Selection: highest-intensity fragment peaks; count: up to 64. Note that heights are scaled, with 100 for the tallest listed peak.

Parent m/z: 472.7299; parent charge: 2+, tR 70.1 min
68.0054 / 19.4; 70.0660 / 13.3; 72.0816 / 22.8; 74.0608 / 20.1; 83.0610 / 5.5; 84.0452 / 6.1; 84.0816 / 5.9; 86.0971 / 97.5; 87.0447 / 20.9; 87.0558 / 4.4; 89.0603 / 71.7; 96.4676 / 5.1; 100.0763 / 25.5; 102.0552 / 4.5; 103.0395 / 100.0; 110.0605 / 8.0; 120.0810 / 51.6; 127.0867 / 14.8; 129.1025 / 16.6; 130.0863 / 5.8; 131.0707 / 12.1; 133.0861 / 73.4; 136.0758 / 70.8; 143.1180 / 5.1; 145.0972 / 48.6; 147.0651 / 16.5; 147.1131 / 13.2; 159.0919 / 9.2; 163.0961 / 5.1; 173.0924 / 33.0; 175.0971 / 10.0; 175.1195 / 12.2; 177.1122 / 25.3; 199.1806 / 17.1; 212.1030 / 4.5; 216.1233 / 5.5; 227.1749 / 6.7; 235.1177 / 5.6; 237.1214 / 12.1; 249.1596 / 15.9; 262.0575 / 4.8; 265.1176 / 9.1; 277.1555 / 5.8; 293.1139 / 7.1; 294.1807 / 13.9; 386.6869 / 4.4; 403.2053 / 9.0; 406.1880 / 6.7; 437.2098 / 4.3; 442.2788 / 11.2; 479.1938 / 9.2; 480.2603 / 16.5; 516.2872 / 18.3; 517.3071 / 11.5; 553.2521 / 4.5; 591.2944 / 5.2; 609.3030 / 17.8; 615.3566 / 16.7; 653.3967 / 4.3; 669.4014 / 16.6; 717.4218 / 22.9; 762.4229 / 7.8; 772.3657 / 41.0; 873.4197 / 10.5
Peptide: ATYEWFK 0.99
PTMs: none
Formula: C47H61N9O12
Monoisotopic mass: 943.4440 Da
Mass error: +1.4 ppm
Matched intensity: 34%
Cleavages seen: 6 of 6
Protein's organism: Pristionchus pacificus
Stretches of unproven order: none
What each peak is:
- 74.0608: imm T
- 84.0452: imm E-H2O
- 84.0816: imm K-NH3
- 102.0552: imm E
- 120.0810: imm F
- 129.1025: y1-H2O
- 130.0863: y1-NH3
- 136.0758: imm Y
- 145.0972: a2
- 147.1131: y1
- 159.0919: imm W
- 173.0924: b2
- 277.1555: y2-NH3
- 294.1807: y2
- 386.6869: y5^2
- 437.2098: y6^2
- 479.1938: internal YEW
- 480.2603: y3
- 591.2944: y4-H2O
- 609.3030: y4
- 772.3657: y5
- 873.4197: y6

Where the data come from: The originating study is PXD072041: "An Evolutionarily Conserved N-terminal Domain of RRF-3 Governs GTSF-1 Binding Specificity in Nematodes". Organisms in this study: Caenorhabditis briggsae and Pristionchus pacificus. Sample details: material: whole animals (gravid adults); genotype: wild type; treatment: IgG control (rabbit IgG); time: adult; extract: immunoprecipitation. Proteolysis was carried out with trypsin. Mass spectrometer Q Exactive Plus, fragmentation HCD.